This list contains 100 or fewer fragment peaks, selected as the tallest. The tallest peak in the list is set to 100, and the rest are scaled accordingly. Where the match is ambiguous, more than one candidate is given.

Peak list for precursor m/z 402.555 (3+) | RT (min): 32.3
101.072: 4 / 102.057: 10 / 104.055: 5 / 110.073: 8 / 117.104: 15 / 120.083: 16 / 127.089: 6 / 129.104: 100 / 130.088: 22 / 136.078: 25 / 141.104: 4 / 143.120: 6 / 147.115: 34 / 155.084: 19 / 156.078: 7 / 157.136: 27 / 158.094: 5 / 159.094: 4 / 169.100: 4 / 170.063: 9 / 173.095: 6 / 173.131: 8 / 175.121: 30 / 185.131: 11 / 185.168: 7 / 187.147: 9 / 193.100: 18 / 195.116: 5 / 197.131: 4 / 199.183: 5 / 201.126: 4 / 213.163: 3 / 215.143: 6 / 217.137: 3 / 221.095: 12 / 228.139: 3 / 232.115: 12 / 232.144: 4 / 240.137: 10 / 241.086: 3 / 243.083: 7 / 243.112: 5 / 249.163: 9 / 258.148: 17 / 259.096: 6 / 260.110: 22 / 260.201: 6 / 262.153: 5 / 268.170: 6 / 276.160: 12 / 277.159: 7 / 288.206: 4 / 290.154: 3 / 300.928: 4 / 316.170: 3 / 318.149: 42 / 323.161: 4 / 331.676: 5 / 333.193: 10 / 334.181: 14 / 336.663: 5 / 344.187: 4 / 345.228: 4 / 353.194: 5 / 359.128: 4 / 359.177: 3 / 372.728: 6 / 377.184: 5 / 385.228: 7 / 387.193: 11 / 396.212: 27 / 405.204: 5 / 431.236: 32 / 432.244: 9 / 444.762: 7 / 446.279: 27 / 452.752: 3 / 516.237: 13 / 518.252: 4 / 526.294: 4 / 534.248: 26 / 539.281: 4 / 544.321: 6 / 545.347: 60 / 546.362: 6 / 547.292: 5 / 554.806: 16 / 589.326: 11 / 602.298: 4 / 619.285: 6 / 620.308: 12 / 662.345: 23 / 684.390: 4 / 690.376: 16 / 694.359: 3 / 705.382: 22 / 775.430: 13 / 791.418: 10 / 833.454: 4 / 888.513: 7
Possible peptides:
* PGYLIKEEEK (0.90)
Molecular formula: C55H88N12O18
Share of listed intensity explained: 42%
Bonds covered: 9 of 9
Neutral mass: 1204.643 Da
Interpreted peaks: 147.115 is y1, 276.160 is y2, 405.204 is y3, 534.248 is y4, 662.345 is y5, 331.676 is y5^2, 775.430 is y6, 888.513 is y7, 444.762 is y7^2, 526.294 is y8^2, 554.806 is y9^2, 155.084 is b2, 318.149 is b3, 431.236 is b4, 544.321 is b5, 129.104 is y1-H2O, 130.088 is y1-NH3, 258.148 is y2-H2O, 387.193 is y3-H2O, 516.237 is y4-H2O, 323.161 is y5-NH3^2, 127.089 is a2, 290.154 is a3, 334.181 is int. GYL, 102.057 is immonium E, 136.078 is immonium Y

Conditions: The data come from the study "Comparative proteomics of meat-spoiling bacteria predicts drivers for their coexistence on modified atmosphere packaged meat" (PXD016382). Recorded for this sample: material: bacterial cells; medium: meat simulation medium; time: exponential growth phase. Digestion protease: trypsin. Spectra from Q Exactive HF-X, fragmentation method HCD.